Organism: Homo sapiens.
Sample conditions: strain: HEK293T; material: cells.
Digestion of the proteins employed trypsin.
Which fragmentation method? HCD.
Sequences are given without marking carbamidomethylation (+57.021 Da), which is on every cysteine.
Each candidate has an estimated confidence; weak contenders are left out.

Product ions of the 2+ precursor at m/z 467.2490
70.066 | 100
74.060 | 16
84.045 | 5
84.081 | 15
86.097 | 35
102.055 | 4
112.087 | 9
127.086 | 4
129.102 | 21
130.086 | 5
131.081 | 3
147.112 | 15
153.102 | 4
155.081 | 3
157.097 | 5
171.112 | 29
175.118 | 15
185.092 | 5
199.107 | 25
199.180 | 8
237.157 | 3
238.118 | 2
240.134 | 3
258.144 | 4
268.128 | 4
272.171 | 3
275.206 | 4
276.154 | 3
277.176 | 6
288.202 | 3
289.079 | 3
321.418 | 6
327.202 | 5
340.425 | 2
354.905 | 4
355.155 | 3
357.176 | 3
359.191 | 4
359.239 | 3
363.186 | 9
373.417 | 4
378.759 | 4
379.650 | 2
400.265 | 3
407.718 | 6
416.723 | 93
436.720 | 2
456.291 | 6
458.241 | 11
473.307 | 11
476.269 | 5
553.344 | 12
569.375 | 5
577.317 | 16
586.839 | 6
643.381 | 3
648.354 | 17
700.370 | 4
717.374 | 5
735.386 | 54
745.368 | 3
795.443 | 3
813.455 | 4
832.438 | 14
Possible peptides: {"TPSATLSEK": "99%"}
Modifications: none
Chemical formula: C39H68N10O16
Theoretical neutral mass: 932.4815 Da
Explained intensity: 75%
Source protein: Transcription initiation factor TFIID subunit 3 (TAF3, Q5VWG9)
Species: Homo sapiens
Order not fixed by the main ion series: none
Explained peaks:
147.112,y1
276.154,y2
363.186,y3
476.269,y4
577.317,y5
648.354,y6
735.386,y7
832.438,y8
416.723,y8²⁺
199.107,b2
357.176,b4
129.102,y1-H2O
130.086,y1-NH3
717.374,y7-H2O
359.191,y7-H2O²⁺
407.718,y8-H2O²⁺
268.128,b3-H2O
74.060,a1
171.112,a2
258.144,a3
458.241,precursor-H2O²⁺
157.097,internal-PS-CO
185.092,internal-PS
70.066,imm P
84.045,imm E-H2O
84.081,imm K-NH3
86.097,imm L/I
102.055,imm E